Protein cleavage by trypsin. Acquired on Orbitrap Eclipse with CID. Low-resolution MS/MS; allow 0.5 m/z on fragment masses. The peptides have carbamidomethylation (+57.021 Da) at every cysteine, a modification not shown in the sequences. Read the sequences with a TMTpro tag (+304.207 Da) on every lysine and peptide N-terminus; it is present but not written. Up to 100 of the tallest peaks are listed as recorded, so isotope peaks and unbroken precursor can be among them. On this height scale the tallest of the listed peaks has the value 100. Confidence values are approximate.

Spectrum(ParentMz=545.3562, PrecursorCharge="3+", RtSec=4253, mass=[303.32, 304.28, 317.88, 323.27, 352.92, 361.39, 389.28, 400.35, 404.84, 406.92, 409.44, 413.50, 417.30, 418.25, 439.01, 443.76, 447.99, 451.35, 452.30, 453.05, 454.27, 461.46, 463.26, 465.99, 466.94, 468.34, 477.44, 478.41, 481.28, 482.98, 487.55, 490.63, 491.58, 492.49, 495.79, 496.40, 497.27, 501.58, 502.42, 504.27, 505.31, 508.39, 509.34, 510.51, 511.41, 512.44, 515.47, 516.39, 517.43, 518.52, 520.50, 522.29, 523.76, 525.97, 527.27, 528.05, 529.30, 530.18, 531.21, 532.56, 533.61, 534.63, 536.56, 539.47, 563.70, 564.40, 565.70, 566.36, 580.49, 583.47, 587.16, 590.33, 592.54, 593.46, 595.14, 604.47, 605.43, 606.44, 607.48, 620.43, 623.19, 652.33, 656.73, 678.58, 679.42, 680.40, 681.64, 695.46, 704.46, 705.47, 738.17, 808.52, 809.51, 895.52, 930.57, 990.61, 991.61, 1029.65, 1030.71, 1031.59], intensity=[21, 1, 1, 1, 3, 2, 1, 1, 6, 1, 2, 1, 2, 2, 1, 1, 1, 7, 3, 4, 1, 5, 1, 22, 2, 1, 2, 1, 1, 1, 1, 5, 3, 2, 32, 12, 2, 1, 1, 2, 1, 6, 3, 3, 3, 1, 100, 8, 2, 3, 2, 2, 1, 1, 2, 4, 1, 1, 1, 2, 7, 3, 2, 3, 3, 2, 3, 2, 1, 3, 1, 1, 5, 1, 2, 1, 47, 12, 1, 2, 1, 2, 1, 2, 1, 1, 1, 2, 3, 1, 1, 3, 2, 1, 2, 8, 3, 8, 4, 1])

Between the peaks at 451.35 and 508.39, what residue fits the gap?
The peaks are 57.04 apart, matching glycine (G) with residue mass 57.02.

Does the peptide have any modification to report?
No, nothing to report.

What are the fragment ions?
b8^2	515.47
y3	605.43
y6^2 or b7^2	465.99
y3^2	303.32
y3 isotope	606.44
b8	1029.65
y1	451.35
y2	508.39
b10^2	592.54
b8 isotope	1030.71
y1 isotope	452.30

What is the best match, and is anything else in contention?
AAGISLIVPGK
Match confidence: 99%